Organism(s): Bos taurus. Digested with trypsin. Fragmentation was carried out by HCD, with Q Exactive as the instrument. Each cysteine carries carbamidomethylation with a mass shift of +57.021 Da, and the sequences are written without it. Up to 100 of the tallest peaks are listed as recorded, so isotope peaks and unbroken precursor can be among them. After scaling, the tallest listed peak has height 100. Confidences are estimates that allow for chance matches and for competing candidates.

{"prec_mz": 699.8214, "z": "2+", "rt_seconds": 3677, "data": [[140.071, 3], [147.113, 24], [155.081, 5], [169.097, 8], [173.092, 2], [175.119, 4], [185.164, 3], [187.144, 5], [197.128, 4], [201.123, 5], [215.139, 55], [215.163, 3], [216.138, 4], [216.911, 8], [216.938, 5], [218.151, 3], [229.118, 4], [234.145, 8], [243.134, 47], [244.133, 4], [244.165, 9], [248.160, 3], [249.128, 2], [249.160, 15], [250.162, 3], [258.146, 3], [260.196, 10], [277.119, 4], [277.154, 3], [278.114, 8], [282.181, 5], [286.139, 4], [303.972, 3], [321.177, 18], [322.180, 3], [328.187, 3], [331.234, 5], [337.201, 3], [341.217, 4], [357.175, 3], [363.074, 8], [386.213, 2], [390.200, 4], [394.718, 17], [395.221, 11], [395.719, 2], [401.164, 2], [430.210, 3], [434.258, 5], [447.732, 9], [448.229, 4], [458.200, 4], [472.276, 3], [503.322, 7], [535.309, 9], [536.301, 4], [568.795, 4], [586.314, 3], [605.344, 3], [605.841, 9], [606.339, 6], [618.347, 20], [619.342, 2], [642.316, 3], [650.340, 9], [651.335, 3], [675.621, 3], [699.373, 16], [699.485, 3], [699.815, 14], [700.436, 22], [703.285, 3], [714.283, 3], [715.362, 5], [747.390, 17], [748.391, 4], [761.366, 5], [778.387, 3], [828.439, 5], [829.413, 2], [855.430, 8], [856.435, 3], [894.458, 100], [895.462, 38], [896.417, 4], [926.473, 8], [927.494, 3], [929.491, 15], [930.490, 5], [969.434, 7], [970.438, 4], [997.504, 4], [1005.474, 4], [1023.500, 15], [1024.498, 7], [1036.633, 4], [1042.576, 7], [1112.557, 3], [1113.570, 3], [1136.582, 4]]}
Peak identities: nothing assigned
Proposed sequence: none found
Observed mass: 1397.628 Da